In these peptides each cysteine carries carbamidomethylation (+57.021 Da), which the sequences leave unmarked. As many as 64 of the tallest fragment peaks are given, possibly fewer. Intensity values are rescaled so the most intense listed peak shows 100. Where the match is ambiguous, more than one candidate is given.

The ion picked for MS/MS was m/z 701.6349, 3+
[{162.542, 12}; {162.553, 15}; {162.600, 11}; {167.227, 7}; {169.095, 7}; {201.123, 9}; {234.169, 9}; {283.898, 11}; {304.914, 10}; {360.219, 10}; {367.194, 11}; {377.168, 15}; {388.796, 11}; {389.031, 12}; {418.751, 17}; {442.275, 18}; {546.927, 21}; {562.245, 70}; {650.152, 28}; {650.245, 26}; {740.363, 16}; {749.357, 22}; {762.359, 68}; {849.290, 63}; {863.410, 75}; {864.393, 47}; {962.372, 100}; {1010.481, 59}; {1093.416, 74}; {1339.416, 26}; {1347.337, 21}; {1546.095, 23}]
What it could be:
  KDEMDDDIMFTSLGQDDK - fairly high, 90%
Modified residues: none
Elemental formula: C86H135N21O36S2
Theoretical neutral mass: 2101.8820 Da
Share of listed intensity explained: 58%
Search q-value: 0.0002
Stretches of unproven order: K1-D7, S12-L13, G14-Q15, D16-K18
Peak identities:
ion	m/z
int(SL)	201.123
y3	377.168
y5	562.245
y7	762.359
b7	849.290
y8	863.410
b8	962.372
y9	1010.481
b9	1093.416

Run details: Sample: Carassius carassius. Recorded for this sample: material: brain; extract: phosphopeptides (TiO2 enrichment). The proteins underwent trypsin digestion. Spectrometer: Q Exactive.